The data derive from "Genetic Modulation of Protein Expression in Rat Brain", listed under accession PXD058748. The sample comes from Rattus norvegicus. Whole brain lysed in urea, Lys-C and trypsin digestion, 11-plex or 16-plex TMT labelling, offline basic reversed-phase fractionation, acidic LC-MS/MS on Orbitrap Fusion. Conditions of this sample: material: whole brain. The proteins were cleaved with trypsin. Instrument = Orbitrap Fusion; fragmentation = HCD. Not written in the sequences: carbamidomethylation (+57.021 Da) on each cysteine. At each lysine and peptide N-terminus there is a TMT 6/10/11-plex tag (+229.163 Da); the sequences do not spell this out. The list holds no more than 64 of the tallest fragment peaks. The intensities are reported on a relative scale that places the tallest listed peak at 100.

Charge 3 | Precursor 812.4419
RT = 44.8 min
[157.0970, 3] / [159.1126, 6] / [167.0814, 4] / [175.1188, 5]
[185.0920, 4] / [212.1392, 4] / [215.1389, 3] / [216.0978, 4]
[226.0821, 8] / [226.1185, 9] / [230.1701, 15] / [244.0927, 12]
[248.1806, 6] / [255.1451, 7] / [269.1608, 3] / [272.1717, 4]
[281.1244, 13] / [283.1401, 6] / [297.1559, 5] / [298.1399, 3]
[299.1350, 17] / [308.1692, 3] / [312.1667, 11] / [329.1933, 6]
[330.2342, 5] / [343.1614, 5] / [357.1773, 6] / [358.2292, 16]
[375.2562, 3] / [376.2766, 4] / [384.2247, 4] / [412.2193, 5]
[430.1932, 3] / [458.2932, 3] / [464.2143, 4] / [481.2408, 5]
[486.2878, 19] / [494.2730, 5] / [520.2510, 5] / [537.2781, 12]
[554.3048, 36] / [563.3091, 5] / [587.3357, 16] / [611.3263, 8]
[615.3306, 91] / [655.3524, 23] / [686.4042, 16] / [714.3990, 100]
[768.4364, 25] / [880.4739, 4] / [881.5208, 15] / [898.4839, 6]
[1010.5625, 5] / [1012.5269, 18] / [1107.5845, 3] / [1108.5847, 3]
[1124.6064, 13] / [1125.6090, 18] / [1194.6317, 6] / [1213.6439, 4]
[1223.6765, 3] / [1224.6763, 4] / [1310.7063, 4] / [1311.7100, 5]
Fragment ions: 175.1188 = y1, 272.1717 = y2, 329.1933 = y3, 554.3048 = y5, 655.3524 = y6, 768.4364 = y7, 881.5208 = y8, 1010.5625 = y9, 1124.6064 = y10, 1223.6765 = y11, 1310.7063 = y12, 358.2292 = b1, 486.2878 = b2, 615.3306 = b3, 714.3990 = b4, 898.4839 = b6, 1012.5269 = b7, 1125.6090 = b8, 1311.7100 = b10, 255.1451 = y2-NH3, 312.1667 = y3-NH3, 537.2781 = y5-NH3, 880.4739 = b6-H2O, 1108.5847 = b8-NH3, 1194.6317 = b9-H2O, 330.2342 = a1, 458.2932 = a2, 587.3357 = a3, 686.4042 = a4, 157.0970 = int. PS-CO, 167.0814 = int. PS-H2O, 185.0920 = int. PS, 215.1389 = int. LT, 216.0978 = int. NE-CO, 226.0821 = int. NE-H2O, 226.1185 = int. PQ, 244.0927 = int. NE, 281.1244 = int. PSN-H2O, 283.1401 = int. PQG, 299.1350 = int. PSN, 343.1614 = int. VNE, 357.1773 = int. QEV, 412.2193 = int. PSNL, 430.1932 = int. SVNE, 230.1701 = intact tag, 1224.6763 = y11+i
ID: QQEVPSNLSVNELLTPQGPR
Conf.: very high
Modifications: only the fixed ones; Precursor mass error: +0.8 ppm; Matched intensity: 89%; Bonds covered: 17 of 19; From protein: non-specific serine/threonine protein kinase (Araf, A6JZR8); Protein positions: 204-223